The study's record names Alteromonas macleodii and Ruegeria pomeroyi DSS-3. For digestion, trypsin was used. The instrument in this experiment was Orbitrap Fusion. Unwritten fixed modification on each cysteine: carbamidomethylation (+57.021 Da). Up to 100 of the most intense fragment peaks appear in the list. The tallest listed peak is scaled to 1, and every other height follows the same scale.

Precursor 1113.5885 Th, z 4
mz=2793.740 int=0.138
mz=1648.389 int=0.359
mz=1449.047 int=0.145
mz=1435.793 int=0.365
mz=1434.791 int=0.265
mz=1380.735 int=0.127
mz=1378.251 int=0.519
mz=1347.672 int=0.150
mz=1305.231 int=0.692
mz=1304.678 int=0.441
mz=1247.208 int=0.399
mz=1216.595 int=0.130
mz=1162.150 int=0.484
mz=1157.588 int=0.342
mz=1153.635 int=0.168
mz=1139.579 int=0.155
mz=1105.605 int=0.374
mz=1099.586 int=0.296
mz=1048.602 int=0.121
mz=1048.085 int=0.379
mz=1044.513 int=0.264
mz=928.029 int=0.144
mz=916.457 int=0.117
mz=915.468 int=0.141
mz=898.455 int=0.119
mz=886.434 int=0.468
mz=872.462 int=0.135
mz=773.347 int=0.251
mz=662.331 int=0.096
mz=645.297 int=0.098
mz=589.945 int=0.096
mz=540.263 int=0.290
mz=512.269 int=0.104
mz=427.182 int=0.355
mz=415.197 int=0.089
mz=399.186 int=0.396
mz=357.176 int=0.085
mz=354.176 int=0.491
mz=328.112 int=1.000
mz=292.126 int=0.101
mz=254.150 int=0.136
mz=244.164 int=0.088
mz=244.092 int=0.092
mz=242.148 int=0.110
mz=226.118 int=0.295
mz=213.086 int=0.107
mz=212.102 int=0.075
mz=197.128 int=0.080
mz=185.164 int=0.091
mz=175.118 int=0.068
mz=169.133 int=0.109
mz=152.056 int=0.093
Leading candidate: ASLPQQYQQLPDDVLFDGILDQLVQQTLLKQQQKGETPK
Probability correct: 90%
Modified residues: none | Theoretical neutral mass: 4450.3384 Da | Mass error: -3.0 ppm | Share of listed intensity explained: 50% | Bond coverage: 10 of 38 | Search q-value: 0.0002 | Protein match: Parvulin-like PPIase (SPO0058, Q5LWL7) | Residues the ladder does not order: A1-Q8, P11-V14, F16-D17, G18-I19, Q22-T37, P38-K39
Annotation:
* 244.164 = y2
* 254.150 = b3-H2O
* 328.112 = int PDD
* 354.176 = int PQQ
* 357.176 = int LDQ
* 427.182 = int PDDV
* 540.263 = int PDDVL
* 645.297 = int PQQYQ
* 898.455 = b8-H2O
* 916.457 = b8
* 1044.513 = b9
* 1048.085 = y18²⁺
* 1105.605 = y19²⁺
* 1139.579 = b10-H2O
* 1153.635 = y10-H2O
* 1157.588 = b10
* 1162.150 = y20²⁺
* 1247.208 = y22²⁺
* 1378.251 = y24²⁺
* 1434.791 = y25²⁺